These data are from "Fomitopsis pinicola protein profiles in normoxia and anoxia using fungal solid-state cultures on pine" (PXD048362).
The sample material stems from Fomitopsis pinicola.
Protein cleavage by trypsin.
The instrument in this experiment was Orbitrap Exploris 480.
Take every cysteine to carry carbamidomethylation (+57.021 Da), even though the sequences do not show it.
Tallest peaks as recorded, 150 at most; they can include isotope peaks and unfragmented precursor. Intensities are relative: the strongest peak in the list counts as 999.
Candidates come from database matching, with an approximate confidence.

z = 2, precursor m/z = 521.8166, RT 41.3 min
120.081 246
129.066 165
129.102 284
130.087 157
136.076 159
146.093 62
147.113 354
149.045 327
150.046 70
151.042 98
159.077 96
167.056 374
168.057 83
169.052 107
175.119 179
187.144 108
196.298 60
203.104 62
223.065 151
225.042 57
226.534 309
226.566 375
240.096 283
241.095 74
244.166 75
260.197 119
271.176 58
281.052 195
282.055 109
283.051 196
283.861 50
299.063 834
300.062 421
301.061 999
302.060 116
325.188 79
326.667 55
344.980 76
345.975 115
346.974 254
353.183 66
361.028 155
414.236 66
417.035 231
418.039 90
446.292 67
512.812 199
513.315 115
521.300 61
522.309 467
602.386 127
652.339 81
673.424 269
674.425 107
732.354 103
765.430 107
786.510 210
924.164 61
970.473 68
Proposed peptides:
1. QQLAQTLLK: high
Calculated mass: 1041.6182 Da; Error: +0.4 ppm; Bond coverage: 5 of 8; From protein: Fe2OG dioxygenase domain-containing protein (FOMPIDRAFT_1111223, S8FWI8); Measured neutral mass: 1041.619 Da; Order not fixed by the main ion series: Q5-L7
Assigned peaks: 129.102: y1-H2O; 130.087: y1-NH3; 147.113: y1; 240.096: b2-NH3; 260.197: y2; 353.183: b3-NH3; 414.236: int(LAQT); 512.812: p-H2O²⁺; 513.315: p-H2O²⁺ isotope; 602.386: y5; 652.339: b6-H2O; 673.424: y6; 674.425: y6 isotope; 765.430: b7-H2O; 786.510: y7